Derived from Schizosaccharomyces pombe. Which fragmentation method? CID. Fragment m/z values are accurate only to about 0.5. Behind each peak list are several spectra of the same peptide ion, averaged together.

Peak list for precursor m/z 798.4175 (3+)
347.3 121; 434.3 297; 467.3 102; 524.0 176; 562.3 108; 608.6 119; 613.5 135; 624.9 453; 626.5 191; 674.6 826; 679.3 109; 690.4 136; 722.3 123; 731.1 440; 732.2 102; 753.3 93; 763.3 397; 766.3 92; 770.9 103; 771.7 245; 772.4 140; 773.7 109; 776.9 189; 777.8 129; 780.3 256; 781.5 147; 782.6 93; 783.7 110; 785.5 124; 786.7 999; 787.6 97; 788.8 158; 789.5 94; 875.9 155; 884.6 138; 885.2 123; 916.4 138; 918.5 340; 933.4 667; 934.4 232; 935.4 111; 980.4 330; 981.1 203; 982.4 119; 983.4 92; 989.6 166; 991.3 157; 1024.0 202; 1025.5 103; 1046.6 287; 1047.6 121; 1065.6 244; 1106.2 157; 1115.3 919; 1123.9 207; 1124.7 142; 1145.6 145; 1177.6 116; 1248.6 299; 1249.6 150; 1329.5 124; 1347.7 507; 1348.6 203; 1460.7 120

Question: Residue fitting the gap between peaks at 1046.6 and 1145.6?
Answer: The difference is 99.0, which corresponds to valine (V), residue mass 99.1.

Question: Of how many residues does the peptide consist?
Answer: 21 residues.

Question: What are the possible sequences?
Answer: LSLVNVYDC(cam)IAVLQDQQSTVK
Confidence: 99%

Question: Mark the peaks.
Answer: 347.3 [y3], 434.3 [y4], 562.3 [y5], 690.4 [y6], 933.4 [y8], 467.3 [y8++], 1046.6 [y9], 1145.6 [y10], 884.6 [y15++], 991.3 [y17++], 626.5 [b6], 789.5 [b7], 1177.6 [b10], 1248.6 [b11], 624.9 [b11++], 1347.7 [b12], 674.6 [b12++], 1460.7 [b13], 731.1 [b13++], 980.4 [b17++], 1024.0 [b18++], 772.4 [b7-NH3], 1065.6 [b19-H2O++], 1115.3 [b20-H2O++], 916.4 [b16++ or y8-NH3], 934.4 [y8 M+1], 1047.6 [y9 M+1], 1249.6 [b11 M+1], 1348.6 [b12 M+1]

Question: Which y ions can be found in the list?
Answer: y3, y4, y5, y6, y8, y9, y10, y15 and y17.